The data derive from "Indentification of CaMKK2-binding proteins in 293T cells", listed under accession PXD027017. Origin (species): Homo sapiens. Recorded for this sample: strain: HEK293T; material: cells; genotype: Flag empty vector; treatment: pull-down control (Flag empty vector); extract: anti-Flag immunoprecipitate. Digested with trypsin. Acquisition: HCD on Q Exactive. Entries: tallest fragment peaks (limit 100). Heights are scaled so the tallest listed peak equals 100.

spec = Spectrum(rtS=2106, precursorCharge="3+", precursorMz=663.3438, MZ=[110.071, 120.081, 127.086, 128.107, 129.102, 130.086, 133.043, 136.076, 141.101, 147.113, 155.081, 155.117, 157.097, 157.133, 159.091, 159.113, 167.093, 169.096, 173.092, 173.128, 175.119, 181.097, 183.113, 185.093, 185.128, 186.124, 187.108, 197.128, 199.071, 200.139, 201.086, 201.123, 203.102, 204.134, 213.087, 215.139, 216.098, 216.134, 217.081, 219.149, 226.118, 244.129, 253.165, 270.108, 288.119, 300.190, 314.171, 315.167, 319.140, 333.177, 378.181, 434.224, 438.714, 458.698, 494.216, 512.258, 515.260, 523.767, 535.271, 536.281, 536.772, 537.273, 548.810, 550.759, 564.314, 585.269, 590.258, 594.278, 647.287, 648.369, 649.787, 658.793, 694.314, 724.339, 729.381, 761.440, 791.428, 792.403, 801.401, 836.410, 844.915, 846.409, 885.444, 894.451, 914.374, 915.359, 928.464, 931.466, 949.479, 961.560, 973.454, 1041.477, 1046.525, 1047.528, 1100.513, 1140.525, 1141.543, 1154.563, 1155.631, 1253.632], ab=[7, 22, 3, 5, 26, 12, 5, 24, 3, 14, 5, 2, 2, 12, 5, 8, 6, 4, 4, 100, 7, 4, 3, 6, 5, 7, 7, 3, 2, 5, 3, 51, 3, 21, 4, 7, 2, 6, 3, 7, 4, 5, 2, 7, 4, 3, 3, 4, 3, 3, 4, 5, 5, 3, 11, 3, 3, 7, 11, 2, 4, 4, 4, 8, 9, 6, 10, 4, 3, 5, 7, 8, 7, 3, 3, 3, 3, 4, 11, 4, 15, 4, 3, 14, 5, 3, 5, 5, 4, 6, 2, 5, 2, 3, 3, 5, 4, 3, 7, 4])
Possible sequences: {"TVVSGSC[Carbamidomethyl]AAH[Carbamidomethyl]SLLITTEGK": "strong, 90%"}
Mods: carbamidomethylation on C7 and carbamidomethylation on H10 | Monoisotopic mass: 1987.0044 Da | Share of listed intensity explained: 54% | Cleavages seen: 12 of 18 | Protein: Protein RCC2 (RCC2, Q9P258) | Protein's organism: Homo sapiens | Precursor neutral mass: 1987.010 Da | Order not fixed by the main ion series: T1-V2, G5-S6, C7-A9, S11-L12
Assignments: 173.128: a(2) | 201.123: b(2) | 129.102: y(1)-H2O | 204.134: y(2) | 844.915: y(16)²⁺ | 894.451: y(17)²⁺ | 147.113: y(1) | 130.086: y(1)-NH3 | 535.271: y(5) | 801.401: y(15)²⁺ | 187.108: y(2)-NH3 | 186.124: y(2)-H2O | 110.071: Imm-H | 215.139: internal-IT | 270.108: internal-TEG-H2O | 1155.631: y(10) | 167.093: y(3)²⁺ | 185.093: internal-TT-H2O | 961.560: y(9) | 133.043: Imm-C(cam) | 434.224: y(4) | 244.129: internal-VSG | 288.119: internal-TEG | 226.118: internal-VSG-H2O | 315.167: y(3)-H2O | 792.403: y(15)-H2O²⁺ | 836.410: y(16)-NH3²⁺ | 197.128: internal-IT-H2O | 333.177: y(3) | 729.381: y(13)²⁺ | 183.113: b(2)-H2O | 885.444: y(17)-H2O²⁺ | 203.102: internal-TT | 761.440: y(7) | 300.190: b(3)